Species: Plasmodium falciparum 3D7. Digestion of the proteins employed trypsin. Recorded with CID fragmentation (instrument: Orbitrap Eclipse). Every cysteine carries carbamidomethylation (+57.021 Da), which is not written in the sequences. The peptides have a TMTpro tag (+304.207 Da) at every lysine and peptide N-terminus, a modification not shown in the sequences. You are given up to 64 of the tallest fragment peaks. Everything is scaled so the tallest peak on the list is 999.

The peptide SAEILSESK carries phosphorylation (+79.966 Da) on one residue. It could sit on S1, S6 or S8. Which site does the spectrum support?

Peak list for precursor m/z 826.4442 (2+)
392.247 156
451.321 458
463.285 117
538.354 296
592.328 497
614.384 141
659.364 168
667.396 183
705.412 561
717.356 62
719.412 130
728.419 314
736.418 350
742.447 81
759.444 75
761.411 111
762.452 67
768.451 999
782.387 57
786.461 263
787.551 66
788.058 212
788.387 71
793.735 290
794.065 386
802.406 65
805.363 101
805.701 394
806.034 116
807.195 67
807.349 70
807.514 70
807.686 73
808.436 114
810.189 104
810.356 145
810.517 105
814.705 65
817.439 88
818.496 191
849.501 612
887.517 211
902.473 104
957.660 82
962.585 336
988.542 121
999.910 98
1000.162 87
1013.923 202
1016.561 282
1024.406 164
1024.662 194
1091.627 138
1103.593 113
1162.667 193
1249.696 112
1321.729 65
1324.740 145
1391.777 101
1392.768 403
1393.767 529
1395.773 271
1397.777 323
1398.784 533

y2 at 538.354 and y3 at 667.396 will fit S6 but will not fit S8. On the basis of b3 at 592.328, b4 at 705.412 and b5 at 818.496, the site that fits is S6, not S1. SAEILS(ph)ESK, modified at S6.

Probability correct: 99%
Labelled peaks: 392.247 b1, 451.321 y1, 463.285 b2, 538.354 y2, 592.328 b3, 667.396 y3, 705.412 b4, 736.418 y4-98, 817.439 prec-18^2, 818.496 b5, 849.501 y5-98, 887.517 b6-98, 962.585 y6-98, 1016.561 b7-98, 1091.627 y7-98, 1103.593 b8-98, 1162.667 y8-98